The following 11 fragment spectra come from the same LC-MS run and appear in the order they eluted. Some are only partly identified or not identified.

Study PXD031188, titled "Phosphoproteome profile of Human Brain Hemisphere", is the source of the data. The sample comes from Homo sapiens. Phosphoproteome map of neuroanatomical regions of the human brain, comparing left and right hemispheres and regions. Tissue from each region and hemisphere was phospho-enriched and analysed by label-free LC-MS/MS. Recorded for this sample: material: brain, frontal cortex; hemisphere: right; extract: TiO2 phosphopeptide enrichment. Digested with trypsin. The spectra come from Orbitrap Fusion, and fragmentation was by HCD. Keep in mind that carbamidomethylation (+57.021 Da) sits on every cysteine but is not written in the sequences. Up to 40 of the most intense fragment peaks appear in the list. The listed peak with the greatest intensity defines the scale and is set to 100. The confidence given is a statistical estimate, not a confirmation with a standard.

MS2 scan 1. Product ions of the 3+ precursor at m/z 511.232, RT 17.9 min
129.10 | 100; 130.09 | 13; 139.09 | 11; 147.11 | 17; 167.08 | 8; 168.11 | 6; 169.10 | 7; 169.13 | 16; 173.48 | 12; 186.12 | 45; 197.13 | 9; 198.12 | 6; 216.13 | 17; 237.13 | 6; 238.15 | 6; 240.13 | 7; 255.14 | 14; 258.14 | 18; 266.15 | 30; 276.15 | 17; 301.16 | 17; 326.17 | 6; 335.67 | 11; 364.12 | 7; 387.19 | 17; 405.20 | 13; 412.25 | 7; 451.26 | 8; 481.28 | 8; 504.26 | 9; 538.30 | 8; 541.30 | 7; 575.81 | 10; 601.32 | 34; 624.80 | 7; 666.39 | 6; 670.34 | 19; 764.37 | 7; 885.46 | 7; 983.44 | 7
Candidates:
#1 GKS[Phospho]PVSKS[Phospho]PVEEK [0.99]
Calculated mass: 1530.6732 Da
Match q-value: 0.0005
Order not fixed by the main ion series: G1-K2, S3-V5, S6-K7
Identified fragments: {"y1-H2O": 129.10, "y1-NH3": 130.09, "y1": 147.11, "b2-H2O": 168.11, "b2-NH3": 169.10, "PV-CO internal": 169.13, "b2": 186.12, "PV internal": 197.13, "SK-H2O internal": 198.12, "SK internal": 216.13, "b3-H3PO4": 255.14, "y2-H2O": 258.14, "y2": 276.15, "y5++": 301.16, "PVE internal": 326.17, "y6-H3PO4++": 335.67, "S[Phospho]PV internal": 364.12, "y3-H2O": 387.19, "y3": 405.20, "PVSK internal": 412.25, "b5-H3PO4": 451.26, "y4": 504.26, "b6-H3PO4": 538.30, "y10-H3PO4++": 541.30, "y5": 601.32, "y11-H3PO4++": 624.80, "b7-H3PO4": 666.39, "y6-H3PO4": 670.34, "b7": 764.37, "y8-H3PO4": 885.46, "y8": 983.44}

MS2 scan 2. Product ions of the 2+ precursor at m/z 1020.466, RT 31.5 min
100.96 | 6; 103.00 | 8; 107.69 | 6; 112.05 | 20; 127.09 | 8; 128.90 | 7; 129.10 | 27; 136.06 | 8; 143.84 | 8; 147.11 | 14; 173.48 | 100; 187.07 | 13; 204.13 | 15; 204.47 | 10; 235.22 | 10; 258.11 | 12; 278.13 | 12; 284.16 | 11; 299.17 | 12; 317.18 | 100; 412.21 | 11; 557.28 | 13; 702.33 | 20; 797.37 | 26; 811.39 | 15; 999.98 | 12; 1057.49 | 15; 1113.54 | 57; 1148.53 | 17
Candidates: unknown

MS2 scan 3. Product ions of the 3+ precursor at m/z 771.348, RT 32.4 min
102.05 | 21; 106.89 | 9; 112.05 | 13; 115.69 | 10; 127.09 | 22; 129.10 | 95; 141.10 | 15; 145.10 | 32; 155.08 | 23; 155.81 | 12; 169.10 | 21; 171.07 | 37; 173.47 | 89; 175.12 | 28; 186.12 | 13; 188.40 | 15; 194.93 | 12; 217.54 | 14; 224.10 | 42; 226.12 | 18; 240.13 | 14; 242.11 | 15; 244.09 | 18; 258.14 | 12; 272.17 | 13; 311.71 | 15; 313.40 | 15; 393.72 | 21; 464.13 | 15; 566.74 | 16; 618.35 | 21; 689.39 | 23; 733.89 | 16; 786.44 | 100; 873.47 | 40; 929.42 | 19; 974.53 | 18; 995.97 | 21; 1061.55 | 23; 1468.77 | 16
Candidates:
#1 SSS[Phospho]PGAGGGHSTSTSTSPATTLQR [0.40]
#2 SS[Phospho]SPGAGGGHSTSTSTSPATTLQR [0.10]
#3 S[Phospho]SSPGAGGGHSTSTSTSPATTLQR [0.10]
#4 SSSPGAGGGHSTS[Phospho]TSTSPATTLQR [0.10]
The site of the modification is ambiguous.
Identified fragments for the leading candidate: {"y1": 175.12, "PGA internal": 226.12, "b3-H3PO4": 244.09, "y7++": 393.72, "y5": 618.35, "y6": 689.39, "y7": 786.44, "y8": 873.47, "y10": 1061.55}

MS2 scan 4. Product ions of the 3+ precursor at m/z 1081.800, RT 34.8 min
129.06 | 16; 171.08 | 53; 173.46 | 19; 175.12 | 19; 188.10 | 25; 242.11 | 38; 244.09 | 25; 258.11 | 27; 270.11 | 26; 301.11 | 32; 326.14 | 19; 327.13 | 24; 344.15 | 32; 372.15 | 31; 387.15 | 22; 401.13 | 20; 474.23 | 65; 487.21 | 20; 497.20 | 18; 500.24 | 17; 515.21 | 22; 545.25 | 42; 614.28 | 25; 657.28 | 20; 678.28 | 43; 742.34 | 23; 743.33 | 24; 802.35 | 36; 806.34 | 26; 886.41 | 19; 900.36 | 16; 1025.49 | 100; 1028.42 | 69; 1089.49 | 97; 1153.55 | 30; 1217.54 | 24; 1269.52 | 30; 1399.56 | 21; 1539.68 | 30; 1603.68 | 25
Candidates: no reliable match

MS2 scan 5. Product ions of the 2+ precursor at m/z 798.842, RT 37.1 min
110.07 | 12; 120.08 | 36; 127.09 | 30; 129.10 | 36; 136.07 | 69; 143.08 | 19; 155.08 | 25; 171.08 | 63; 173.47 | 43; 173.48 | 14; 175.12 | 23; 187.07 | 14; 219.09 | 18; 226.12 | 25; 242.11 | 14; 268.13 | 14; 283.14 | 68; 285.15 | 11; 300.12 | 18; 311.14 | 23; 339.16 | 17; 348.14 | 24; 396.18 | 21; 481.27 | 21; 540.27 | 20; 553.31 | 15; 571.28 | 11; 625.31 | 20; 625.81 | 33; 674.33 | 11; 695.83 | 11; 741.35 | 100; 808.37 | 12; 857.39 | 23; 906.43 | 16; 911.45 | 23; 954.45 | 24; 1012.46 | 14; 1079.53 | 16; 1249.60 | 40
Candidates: unidentified

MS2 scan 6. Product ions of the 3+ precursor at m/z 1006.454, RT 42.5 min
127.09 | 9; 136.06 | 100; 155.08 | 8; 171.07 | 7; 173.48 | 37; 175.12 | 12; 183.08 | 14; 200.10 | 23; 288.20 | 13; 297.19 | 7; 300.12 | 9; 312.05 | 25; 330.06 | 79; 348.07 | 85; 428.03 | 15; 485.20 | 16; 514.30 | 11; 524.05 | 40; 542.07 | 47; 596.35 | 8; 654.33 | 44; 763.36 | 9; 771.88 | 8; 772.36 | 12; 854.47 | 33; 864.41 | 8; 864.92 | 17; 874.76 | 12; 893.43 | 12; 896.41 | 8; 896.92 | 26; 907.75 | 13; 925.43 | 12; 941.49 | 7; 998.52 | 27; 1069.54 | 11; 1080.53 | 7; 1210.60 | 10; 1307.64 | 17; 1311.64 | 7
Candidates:
#1 AQPSDNAPAKGNKS[Phospho]PS[Phospho]PPDGSPAATPEIR [0.65]
#2 AQPS[Phospho]DNAPAKGNKS[Phospho]PSPPDGSPAATPEIR [0.15]
#3 AQPS[Phospho]DNAPAKGNKSPS[Phospho]PPDGSPAATPEIR [0.10]
The site of the modification is ambiguous.
Identified fragments for the leading candidate: {"y1": 175.12, "b2-NH3": 183.08, "b2": 200.10, "y2": 288.20, "PAK internal": 297.19, "PSD internal": 300.12, "PSDNA internal": 485.20, "y4": 514.30, "PAKGNK internal": 596.35, "y13++": 654.33, "y8": 854.47, "y9": 941.49, "y10": 998.52, "y12": 1210.60, "y13": 1307.64}

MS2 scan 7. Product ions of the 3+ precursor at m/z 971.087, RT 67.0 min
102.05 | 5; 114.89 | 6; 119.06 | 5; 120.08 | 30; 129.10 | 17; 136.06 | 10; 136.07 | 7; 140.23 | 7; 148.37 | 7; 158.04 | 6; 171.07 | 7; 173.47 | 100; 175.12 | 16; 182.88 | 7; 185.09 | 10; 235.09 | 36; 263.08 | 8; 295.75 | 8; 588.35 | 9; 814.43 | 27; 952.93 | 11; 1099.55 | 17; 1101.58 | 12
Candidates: not identified

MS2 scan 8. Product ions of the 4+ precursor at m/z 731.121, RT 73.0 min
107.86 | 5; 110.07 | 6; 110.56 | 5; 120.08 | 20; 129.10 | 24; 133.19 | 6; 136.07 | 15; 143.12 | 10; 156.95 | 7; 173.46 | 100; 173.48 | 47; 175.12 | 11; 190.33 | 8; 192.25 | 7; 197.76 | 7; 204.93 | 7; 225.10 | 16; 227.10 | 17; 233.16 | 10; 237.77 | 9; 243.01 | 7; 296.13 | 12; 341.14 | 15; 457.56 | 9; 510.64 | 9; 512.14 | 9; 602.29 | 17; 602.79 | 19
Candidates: no peptide assigned

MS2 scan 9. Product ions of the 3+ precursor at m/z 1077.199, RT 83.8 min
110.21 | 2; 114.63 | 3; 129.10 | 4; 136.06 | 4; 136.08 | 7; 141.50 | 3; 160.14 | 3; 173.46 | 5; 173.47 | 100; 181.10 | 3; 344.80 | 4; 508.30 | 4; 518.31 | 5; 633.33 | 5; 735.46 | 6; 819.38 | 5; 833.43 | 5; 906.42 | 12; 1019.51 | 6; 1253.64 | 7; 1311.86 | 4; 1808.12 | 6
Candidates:
#1 VLSPLRS[Phospho]PPLIGSESAYESFLSADDKASGR [0.30]
#2 VLS[Phospho]PLRSPPLIGSESAYESFLSADDKASGR [0.25]
The site of the modification is ambiguous.
Identified fragments for the leading candidate: {"imm Y": 136.08, "y5": 518.31, "y6": 633.33, "b7-H3PO4": 735.46, "y8": 819.38, "b7": 833.43, "y9": 906.42, "y10": 1019.51}

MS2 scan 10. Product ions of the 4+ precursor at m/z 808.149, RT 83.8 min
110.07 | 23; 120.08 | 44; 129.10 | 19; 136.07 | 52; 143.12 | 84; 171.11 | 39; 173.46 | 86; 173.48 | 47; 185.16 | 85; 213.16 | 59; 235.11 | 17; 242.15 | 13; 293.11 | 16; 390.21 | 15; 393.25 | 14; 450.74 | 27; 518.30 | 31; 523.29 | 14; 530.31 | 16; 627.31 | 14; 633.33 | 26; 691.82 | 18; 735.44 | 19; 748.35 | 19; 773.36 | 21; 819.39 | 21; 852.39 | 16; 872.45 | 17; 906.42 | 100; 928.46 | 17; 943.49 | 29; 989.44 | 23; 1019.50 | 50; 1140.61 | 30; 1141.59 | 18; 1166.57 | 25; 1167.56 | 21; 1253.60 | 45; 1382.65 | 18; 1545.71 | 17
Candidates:
#1 VLSPLRS[Phospho]PPLIGSESAYESFLSADDKASGR [0.60]
#2 VLS[Phospho]PLRSPPLIGSESAYESFLSADDKASGR [0.35]
The site of the modification is ambiguous.
Identified fragments for the leading candidate: {"imm F": 120.08, "imm Y": 136.07, "IG-CO internal": 143.12, "IG internal": 171.11, "a2": 185.16, "b2": 213.16, "AY internal": 235.11, "YE internal": 293.11, "y4": 390.21, "y5": 518.30, "y12++": 627.31, "y6": 633.33, "y13++": 691.82, "b7-H3PO4": 735.44, "y7": 748.35, "y14++": 773.36, "y8": 819.39, "y16++": 852.39, "y9": 906.42, "y10": 1019.50, "b10": 1140.61, "y11": 1166.57, "y12": 1253.60, "y13": 1382.65, "y14": 1545.71}

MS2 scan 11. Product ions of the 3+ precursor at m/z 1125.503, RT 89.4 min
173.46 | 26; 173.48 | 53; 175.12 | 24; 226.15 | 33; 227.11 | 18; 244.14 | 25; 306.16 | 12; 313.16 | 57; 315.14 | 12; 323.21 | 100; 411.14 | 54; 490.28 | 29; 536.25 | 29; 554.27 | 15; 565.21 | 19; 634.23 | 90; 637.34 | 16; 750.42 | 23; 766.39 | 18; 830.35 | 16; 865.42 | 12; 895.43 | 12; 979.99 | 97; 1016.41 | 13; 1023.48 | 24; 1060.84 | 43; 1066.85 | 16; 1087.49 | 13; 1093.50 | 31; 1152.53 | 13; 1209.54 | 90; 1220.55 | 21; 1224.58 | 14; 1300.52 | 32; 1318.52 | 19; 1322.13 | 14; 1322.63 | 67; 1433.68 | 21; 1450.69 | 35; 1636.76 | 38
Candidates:
#1 SRS[Phospho]PGS[Phospho]PVGEGTGSPPKWQIGEQEFEALMR [0.95]
Calculated mass: 3373.4840 Da
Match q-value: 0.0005
Order not fixed by the main ion series: S1-R2, P4-G5, P7-S14, P15-K17, F25-E26, A27-L28
Identified fragments: {"y1": 175.12, "PK internal": 226.15, "b2-NH3": 227.11, "b2": 244.14, "y2": 306.16, "b3-H3PO4": 313.16, "WQ internal": 315.14, "PPK internal": 323.21, "b3": 411.14, "y4": 490.28, "b5": 565.21, "b6-H3PO4": 634.23, "PPKWQ internal": 637.34, "PPKWQI internal": 750.42, "y6": 766.39, "b8-H3PO4": 830.35, "y7": 895.43, "y16++": 979.99, "b10-H3PO4": 1016.41, "y8": 1023.48, "y9": 1152.53, "y10": 1209.54, "b14-H3PO4": 1318.52, "y24++": 1322.13, "y11": 1322.63, "y12-NH3": 1433.68, "y12": 1450.69, "y13": 1636.76}